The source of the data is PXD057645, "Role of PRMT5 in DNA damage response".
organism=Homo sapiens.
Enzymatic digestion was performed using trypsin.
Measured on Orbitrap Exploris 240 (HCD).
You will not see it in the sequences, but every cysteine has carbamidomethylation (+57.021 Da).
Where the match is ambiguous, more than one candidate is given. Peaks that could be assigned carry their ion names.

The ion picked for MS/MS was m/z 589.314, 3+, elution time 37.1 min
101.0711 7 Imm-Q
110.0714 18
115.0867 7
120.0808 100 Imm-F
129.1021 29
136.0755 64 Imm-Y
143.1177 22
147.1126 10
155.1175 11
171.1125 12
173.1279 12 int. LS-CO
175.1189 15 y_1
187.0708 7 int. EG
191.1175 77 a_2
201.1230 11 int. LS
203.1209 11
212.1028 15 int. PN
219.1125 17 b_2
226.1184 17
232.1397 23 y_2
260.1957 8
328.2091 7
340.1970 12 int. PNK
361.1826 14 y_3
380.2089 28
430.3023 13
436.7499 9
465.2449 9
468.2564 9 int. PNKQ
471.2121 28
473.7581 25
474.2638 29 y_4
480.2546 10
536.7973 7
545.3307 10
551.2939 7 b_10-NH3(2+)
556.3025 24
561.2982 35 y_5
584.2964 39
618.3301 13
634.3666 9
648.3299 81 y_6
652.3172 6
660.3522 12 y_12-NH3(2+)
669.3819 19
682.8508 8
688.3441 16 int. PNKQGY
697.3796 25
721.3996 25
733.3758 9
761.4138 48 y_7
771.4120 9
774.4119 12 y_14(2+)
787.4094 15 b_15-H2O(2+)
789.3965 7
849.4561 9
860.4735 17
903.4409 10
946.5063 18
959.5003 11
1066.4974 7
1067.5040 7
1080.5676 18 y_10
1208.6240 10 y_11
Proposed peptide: AFPNKQGYVLSSIEGR
P(correct): 0.99
Modifications: none
Elemental formula: C79H124N22O24
Calculated monoisotopic mass: 1764.9159 Da
Share of listed intensity explained: 54%
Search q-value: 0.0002
Source protein: Mitotic checkpoint protein BUB3 (BUB3, O43684)
Taxon: Homo sapiens